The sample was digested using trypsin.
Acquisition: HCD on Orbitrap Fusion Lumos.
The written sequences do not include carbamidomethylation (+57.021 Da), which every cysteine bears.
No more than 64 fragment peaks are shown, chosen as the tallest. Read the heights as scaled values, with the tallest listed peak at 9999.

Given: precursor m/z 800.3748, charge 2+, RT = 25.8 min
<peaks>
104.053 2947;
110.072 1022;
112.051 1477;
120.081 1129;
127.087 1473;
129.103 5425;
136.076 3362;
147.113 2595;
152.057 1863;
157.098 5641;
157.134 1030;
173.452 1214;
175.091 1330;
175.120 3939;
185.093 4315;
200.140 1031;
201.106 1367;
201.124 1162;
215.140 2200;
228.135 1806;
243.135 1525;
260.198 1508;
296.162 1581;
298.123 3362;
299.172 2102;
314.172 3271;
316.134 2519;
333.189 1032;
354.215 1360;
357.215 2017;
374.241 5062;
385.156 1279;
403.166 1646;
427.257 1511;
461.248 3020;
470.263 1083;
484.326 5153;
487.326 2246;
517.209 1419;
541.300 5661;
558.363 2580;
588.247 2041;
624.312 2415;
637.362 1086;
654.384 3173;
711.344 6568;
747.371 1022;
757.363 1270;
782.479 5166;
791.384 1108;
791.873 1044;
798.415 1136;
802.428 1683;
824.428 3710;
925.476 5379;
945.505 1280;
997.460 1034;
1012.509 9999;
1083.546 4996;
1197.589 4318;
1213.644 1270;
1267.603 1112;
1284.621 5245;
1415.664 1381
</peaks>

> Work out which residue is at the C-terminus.
Arginine, symbol R.

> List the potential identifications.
{"SPMSNASTLSYGASAR": "almost certain, 99%"}

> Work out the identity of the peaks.
y10 = 1012.509, y7 = 711.344, a2 = 157.098, y9 = 925.476, y13 = 1284.621, y11 = 1083.546, y12 = 1197.589, b2 = 185.093, y1 = 175.120, y8 = 824.428, imm Y = 136.076, b3-H2O = 298.123, y5 = 461.248, imm M = 104.053, b3 = 316.134, y6 = 624.312, TL internal = 215.140, b6 = 588.247, b4 = 403.166, b5 = 517.209, y14 = 1415.664, b4-H2O = 385.156, LS internal = 201.124, y13-NH3 = 1267.603, y3 = 333.189